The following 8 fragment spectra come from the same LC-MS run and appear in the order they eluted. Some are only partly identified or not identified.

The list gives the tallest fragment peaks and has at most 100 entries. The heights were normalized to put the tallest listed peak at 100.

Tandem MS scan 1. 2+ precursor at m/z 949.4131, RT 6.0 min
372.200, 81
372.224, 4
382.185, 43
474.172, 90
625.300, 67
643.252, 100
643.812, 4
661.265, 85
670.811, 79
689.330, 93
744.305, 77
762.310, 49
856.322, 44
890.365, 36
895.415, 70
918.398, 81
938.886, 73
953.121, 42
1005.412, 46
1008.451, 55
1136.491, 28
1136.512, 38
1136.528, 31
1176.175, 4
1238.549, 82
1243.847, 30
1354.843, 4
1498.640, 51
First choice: [Carbamidomethyl]-GEGVC[Carbamidomethyl]TTQNSQQC[Carbamidomethyl]MLK (prob. 35%)
Ion assignments: b6-H2O 643.252; b6 661.265; b7-H2O 744.305; b7 762.310; b8 890.365; y8 1008.451; y9 1136.512; y12 1498.640

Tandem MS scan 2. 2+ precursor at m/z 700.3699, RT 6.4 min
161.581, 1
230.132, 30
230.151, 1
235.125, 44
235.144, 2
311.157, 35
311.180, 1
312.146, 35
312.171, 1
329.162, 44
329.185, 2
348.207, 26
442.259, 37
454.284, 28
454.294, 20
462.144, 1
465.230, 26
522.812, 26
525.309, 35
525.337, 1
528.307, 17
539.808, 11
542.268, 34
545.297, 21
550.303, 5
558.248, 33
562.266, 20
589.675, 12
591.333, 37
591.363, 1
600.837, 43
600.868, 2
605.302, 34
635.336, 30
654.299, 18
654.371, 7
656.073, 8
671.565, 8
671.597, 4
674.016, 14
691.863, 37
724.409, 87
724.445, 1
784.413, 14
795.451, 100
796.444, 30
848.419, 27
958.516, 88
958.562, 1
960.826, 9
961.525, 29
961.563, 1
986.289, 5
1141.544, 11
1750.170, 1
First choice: unassigned

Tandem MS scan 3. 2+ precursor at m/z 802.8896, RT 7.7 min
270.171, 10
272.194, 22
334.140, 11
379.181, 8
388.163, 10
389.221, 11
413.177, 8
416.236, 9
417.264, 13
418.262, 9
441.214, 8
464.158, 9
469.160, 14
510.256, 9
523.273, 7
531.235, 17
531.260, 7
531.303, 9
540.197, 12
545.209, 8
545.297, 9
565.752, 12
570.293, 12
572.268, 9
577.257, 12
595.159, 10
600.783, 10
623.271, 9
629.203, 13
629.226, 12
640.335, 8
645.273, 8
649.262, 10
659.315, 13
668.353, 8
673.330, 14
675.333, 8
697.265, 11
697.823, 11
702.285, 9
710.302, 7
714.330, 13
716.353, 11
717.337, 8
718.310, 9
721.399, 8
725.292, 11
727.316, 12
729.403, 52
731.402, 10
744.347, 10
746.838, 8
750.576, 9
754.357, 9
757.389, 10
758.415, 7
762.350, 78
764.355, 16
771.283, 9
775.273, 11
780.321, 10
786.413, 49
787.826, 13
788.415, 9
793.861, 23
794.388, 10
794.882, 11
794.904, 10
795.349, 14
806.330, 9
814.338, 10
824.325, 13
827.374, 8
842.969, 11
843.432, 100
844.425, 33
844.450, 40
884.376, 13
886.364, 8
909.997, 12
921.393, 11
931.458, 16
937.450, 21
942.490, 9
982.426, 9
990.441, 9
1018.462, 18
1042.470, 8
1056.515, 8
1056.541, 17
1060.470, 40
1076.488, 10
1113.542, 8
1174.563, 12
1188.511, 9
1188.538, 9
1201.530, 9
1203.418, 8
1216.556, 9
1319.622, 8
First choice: SSITC[Carbamidomethyl]NVGGPTNLER (prob. 99%)
Calculated mass: 1603.7624 Da; Mass error: +1.4 ppm; Explained intensity: 26%; Residues whose order the peaks leave open: S1-I3, P10-N12, L13-R15
Ion assignments: b6-H2O 645.273; y12^2 659.315; y6 729.403; b7-H2O 744.347; b7 762.350; y7 786.413; p-NH3^2 794.388; y8 843.432; y9 942.490; y10 1056.541; b12 1188.538; y11 1216.556

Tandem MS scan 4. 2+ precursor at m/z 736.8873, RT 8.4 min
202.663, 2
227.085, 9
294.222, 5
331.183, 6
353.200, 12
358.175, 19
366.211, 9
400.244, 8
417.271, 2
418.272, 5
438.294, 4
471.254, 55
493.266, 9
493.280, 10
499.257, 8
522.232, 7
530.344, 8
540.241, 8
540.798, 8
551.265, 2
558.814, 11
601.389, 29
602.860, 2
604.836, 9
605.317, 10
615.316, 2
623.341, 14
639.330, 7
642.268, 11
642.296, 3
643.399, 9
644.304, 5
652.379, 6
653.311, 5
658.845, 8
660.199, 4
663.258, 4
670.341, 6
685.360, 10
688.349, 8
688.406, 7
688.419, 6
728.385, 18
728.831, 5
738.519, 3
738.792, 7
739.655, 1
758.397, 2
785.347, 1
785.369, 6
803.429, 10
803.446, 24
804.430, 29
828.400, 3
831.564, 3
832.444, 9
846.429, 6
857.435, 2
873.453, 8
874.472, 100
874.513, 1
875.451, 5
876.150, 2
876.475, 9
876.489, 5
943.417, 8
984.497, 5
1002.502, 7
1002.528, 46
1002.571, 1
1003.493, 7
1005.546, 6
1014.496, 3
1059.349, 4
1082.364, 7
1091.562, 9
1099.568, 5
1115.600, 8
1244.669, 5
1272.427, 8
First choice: DLELQADSAIK[Carbamidomethyl]GR (prob. 70%)
Ion assignments: b4 471.254; y9-NH3^2 493.266; y4 530.344; y5 601.389; b6-NH3 653.311; b6 670.341; y6 688.406; p-NH3^2 728.385; b7 785.369; y7 803.429; y8-NH3 857.435; y8 874.472; y9 1002.528; y10 1115.600; y11 1244.669

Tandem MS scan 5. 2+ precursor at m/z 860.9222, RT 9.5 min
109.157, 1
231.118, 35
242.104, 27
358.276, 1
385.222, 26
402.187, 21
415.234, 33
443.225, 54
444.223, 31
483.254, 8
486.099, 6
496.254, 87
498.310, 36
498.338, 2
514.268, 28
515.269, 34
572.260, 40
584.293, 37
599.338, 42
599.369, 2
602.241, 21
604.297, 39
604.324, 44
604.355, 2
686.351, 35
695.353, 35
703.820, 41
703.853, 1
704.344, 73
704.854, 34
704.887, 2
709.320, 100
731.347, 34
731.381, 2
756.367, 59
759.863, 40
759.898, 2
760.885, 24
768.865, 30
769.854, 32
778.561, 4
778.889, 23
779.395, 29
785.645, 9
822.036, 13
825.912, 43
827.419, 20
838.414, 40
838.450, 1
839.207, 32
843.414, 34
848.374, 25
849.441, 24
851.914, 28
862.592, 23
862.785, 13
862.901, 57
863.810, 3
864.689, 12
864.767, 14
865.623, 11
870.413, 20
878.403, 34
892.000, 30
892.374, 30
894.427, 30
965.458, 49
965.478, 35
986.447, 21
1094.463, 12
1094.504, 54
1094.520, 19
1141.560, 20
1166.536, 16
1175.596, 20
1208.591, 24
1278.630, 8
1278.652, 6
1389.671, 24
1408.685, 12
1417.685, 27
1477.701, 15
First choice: ALEEALEAK[Carbamidomethyl]EEFER (prob. 70%)
Ion assignments: y9^2 604.297; y11^2 704.344; y5 709.320; b7 756.367; y12-H2O^2 759.863; y12^2 768.865; b8 827.419; p-H2O^2 851.914; y6 894.427; y7 965.478; y8 1094.504; b10 1141.560; y10 1278.630; y11-H2O 1389.671; b12 1417.685

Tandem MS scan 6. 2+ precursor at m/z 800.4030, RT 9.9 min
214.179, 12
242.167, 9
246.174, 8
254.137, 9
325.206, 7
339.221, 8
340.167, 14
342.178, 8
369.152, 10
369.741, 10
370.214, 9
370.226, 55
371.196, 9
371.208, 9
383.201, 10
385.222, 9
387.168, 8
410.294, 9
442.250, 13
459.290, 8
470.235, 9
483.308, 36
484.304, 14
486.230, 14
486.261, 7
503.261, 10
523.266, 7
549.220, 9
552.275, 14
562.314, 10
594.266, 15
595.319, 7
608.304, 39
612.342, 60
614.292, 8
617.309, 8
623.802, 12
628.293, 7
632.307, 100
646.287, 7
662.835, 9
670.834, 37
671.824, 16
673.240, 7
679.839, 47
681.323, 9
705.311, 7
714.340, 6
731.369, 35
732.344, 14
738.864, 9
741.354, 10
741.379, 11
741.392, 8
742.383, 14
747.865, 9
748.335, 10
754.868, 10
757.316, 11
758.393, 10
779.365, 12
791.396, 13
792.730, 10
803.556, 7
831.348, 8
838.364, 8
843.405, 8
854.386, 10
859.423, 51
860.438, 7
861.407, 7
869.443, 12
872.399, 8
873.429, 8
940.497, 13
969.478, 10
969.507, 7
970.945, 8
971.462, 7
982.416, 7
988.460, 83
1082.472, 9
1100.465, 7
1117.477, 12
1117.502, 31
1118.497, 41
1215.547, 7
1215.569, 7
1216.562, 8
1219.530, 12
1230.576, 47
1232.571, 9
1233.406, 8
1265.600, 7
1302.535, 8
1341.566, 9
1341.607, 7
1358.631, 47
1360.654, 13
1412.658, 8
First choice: [Carbamidomethyl]-IAQLEEQVEQEAR (prob. 70%)
Ion assignments: b3 370.214; QLE internal 371.196; y4-NH3 486.230; y4 503.261; b5-NH3 595.319; b5 612.342; y5-H2O 614.292; y5 632.307; y11-H2O^2 670.834; y11^2 679.839; y6-NH3 714.340; y6 731.369; b6 741.379; p-H2O^2 791.396; y7 859.423; b7 869.443; y8-NH3 971.462; y8 988.460; y9-NH3 1100.465; y9 1117.502; y9 13C 1118.497; y10 1230.576; y11-NH3 1341.607; y11 1358.631; y12-NH3 1412.658

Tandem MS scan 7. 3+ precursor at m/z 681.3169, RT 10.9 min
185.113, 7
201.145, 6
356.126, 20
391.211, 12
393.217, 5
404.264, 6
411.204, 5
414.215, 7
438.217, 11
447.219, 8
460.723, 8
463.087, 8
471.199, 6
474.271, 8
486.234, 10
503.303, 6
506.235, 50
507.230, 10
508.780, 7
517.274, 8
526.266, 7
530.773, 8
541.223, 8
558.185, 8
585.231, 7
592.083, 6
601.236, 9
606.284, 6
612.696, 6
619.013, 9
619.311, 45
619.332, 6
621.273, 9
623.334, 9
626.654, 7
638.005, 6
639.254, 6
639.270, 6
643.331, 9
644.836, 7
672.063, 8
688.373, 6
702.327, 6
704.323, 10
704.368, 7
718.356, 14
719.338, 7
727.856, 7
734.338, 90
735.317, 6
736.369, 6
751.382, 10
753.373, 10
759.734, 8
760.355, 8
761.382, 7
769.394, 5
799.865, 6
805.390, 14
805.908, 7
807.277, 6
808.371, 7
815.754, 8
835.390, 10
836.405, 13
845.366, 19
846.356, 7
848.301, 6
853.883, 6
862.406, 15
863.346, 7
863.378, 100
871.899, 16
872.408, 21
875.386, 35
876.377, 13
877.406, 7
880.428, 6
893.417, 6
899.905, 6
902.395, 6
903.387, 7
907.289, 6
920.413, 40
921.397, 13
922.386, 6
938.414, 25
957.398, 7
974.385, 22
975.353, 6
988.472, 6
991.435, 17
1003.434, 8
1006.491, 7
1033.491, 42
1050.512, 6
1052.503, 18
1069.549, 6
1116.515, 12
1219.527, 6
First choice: [Carbamidomethyl]-ELEGHISDLQEDLDSER (prob. 50%) / E[Carbamidomethyl]LEGHISDLQEDLDSER (prob. 15%)
The site of the modification is ambiguous.
Ion assignments for the leading candidate: b9^2 526.266; y5 619.311; b6-H2O 718.356; y6 734.338; b6 736.369; b13-NH3^2 760.355; b7-H2O 805.390; y7-H2O 845.366; y7-NH3 846.356; y7 863.378; y15^2 871.899; y15^2 13C 872.408; b8-H2O 920.413; b8 938.414; y8 991.435; b9-H2O 1033.491; y10 1219.527

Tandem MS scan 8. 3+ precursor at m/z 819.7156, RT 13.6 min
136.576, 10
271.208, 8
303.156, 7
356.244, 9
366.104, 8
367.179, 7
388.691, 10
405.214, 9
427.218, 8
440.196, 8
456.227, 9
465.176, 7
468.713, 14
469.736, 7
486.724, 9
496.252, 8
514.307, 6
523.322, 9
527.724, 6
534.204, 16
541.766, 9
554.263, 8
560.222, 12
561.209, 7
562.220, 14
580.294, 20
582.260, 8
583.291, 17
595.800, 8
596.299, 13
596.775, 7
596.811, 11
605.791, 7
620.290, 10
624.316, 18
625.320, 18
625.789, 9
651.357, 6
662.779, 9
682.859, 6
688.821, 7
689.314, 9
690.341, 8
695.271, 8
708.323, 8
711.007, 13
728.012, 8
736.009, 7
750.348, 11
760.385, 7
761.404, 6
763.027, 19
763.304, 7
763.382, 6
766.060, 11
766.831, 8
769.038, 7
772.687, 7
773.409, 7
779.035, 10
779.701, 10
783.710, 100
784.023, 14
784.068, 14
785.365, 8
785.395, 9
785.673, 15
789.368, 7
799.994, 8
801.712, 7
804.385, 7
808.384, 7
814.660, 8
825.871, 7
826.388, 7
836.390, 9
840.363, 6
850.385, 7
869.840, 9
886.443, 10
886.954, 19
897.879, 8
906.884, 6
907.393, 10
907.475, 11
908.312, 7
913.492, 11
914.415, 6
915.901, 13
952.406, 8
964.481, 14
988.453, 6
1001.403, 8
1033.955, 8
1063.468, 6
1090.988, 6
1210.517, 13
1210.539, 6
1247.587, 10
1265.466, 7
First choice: none found

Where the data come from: Sample origin: Mus musculus. The study asks which proteins interact with or lie close to the radial spoke 3 protein CFAP91 in mouse testis and sperm. Testis lysates from wild-type mice and from Cfap91 knockout mice rescued with a CFAP91-BioID2-3xFLAG transgene were immunoprecipitated with anti-FLAG. Sperm from the same genotypes were biotin-labelled and streptavidin pull-downs were analysed by LC-MS/MS. Conditions of this sample: method: nanoLC-MS/MS, timsTOF Pro. enzyme=trypsin.